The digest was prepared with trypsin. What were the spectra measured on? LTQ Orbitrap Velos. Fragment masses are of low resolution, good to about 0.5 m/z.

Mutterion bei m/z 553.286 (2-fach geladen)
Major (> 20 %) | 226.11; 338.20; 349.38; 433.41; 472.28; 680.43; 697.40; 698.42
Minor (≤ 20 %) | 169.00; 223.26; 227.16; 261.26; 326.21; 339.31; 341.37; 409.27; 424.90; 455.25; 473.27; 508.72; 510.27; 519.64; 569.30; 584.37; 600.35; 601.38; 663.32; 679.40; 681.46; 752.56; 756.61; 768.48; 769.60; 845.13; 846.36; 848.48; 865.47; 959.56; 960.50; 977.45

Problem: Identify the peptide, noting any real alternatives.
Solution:
1) [-17.0265]-QEPAPKPNNK, 99%

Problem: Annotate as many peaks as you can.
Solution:
697.40,y6
433.41,y8^2
472.28,y4
698.42,y6+i
338.20,b3
680.43,y6-17
349.38,y6^2
679.40,y6-18
681.46,y6-17+i
473.27,y4+i
455.25,y4-17
600.35,y5
409.27,b4
768.48,y7
977.45,y9-17
261.26,y2
865.47,y8
601.38,y5+i
959.56,b9
848.48,y8-17

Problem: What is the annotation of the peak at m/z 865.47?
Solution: Ion y8 is the peak at m/z 865.47: the last 8 residues (PAPKPNNK), charge 1+.